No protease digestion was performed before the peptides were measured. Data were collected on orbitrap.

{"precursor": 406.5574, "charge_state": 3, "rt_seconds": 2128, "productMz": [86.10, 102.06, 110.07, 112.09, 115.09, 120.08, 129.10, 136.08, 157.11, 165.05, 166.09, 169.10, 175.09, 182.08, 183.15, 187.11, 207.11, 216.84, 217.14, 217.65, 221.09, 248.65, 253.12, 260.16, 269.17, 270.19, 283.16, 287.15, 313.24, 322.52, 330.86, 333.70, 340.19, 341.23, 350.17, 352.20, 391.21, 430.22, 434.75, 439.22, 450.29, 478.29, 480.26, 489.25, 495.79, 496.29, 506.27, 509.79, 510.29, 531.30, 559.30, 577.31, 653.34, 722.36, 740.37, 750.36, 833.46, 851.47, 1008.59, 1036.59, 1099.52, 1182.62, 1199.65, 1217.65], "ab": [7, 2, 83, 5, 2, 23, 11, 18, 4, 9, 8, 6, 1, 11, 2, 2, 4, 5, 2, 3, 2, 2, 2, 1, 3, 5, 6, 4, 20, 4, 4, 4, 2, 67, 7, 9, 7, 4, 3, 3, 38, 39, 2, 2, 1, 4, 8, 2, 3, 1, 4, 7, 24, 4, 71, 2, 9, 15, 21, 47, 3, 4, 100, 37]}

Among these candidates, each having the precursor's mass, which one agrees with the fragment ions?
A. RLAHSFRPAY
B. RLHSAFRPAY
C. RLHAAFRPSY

Answer: A (RLAHSFRPAY).

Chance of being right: 0.99
Peaks accounted for: 182.08 = y1; 253.12 = y2; 350.17 = y3; 506.27 = y4; 653.34 = y5; 740.37 = y6; 439.22 = y7++; 270.19 = b2; 341.23 = b3; 478.29 = b4; 283.16 = b5++; 434.75 = b7++; 1036.59 = b9; 489.25 = y4-NH3; 722.36 = y6-H2O; 430.22 = y7-H2O++; 851.47 = b7-NH3; 509.79 = b9-H2O++; 510.29 = b9-NH3++; 313.24 = a3; 450.29 = a4; 1008.59 = a9; 1217.65 = precursor; 169.10 = internal PA; 391.21 = internal SFR; 86.10 = immonium L/I; 110.07 = immonium H; 112.09 = immonium R-NH3; 120.08 = immonium F; 136.08 = immonium Y